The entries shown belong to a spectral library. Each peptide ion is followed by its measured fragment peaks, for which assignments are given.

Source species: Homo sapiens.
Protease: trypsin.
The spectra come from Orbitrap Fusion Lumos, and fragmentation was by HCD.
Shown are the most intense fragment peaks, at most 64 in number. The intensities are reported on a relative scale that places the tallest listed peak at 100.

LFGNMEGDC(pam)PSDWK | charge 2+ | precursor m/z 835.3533
147.059=6
147.113=19 = y1
159.092=10 = Imm-W
172.072=11 = internal GN
183.113=7
233.165=100 = a2
256.130=10
261.091=7 = internal ME
261.160=35 = b2
274.122=14
286.086=9
299.176=6
300.120=12 = internal PSD
303.113=12 = internal GNM
318.182=13 = b3
319.141=26 = internal FGN
333.193=54 = y2
342.130=7
347.103=5 = internal GDC(pam)
355.199=13
370.126=11
374.183=8
387.203=20
404.230=6 = a4
415.130=7
415.199=9 = b4-NH3
426.235=10
432.225=11 = b4
448.221=11 = y3
458.207=6
470.243=7
474.168=13 = internal DC(pam)PS
486.201=8 = internal PSDW
487.269=11
499.168=22
518.245=9
535.258=9 = y4
563.268=6 = b5
612.255=13
614.294=10 = y5-H2O
632.306=84 = y5
646.215=6
775.262=10
788.340=7 = y6-H2O
806.353=63 = y6
833.400=8
906.302=6
921.380=15 = y7
946.487=10
960.398=7 = y8-H2O
961.356=5
978.401=100 = y8
1044.497=7
1059.568=12
1089.433=21 = y9-H2O
1107.443=72 = y9
1145.545=11
1238.483=39 = y10
1301.691=6
1352.527=12 = y11
1391.550=6 = y12-H2O
1392.529=11 = y12-NH3
1409.545=63 = y12
1556.609=6 = y13
Probability: 0.90

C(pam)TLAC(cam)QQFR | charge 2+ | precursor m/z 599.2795
110.071=6
120.081=13 = Imm-F
125.071=4
129.102=12
130.032=10
130.086=4
136.076=8
143.081=6
147.058=26 = a1
147.113=6
153.065=5
159.092=3
171.076=17
175.119=14 = y1
187.107=10
187.144=5 = internal TL-CO
195.076=3
197.128=3 = internal TL-H2O
201.123=3
203.085=10
215.138=4 = internal TL
216.135=3
232.074=4 = internal AC(cam)
234.145=14
248.106=24 = a2
258.091=22 = b2-H2O
276.101=29 = b2
322.187=10 = y2
345.159=5 = internal LAC(cam)
369.672=5 = y5++
371.176=21 = b3-H2O
372.171=3
389.186=14 = b3
433.223=3 = y3-NH3
438.270=5
450.246=12 = y3
460.222=3 = b4
561.282=5 = y4-NH3
578.305=15 = y4
590.281=4
591.301=3
655.305=3
667.336=3
721.313=5 = y5-NH3
738.336=52 = y5
759.299=5
774.437=4
782.374=4
784.414=3
792.351=5 = y6-NH3
795.472=4
809.374=98 = y6
840.441=3
853.404=11
857.463=3
870.335=4
905.434=3 = y7-NH3
922.457=100 = y7
966.486=6
968.498=3
976.459=3
1023.504=23 = y8
1033.489=9
1077.515=49
Probability: 0.90

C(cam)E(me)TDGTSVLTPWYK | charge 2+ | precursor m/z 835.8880
147.058=20
147.113=19 = y1
159.091=9 = Imm-W
169.133=10
175.119=17
178.221=10
197.128=15
199.071=14
199.144=13
214.155=11
215.138=10
227.103=9
242.150=12
276.101=34 = a2
284.140=21
304.096=33 = b2
310.177=23 = y2
323.209=9
357.215=14
384.201=10
405.145=12 = b3
425.181=12
447.204=9 = internal PWY
456.282=13
496.252=8 = y3
515.265=49
527.337=9
558.282=14
558.785=18
566.367=10
593.309=100 = y4
694.359=26 = y5
807.440=20 = y6
827.916=10
856.368=13
861.982=9
906.502=11 = y7
913.454=10
940.485=9
993.539=22 = y8
1018.495=13
1019.512=11
1029.541=12
1094.581=14 = y9
1098.552=10
1100.542=8
1114.552=28
1115.556=80
1116.559=100
1140.577=9
1143.556=8
1149.554=10
1151.609=19 = y10
1157.598=16
1246.705=9
1247.675=9
1266.613=21
1271.686=12
1298.616=9
1367.680=36 = y12
1372.682=9
1373.695=16
1430.714=16
1550.734=10
Probability: 0.90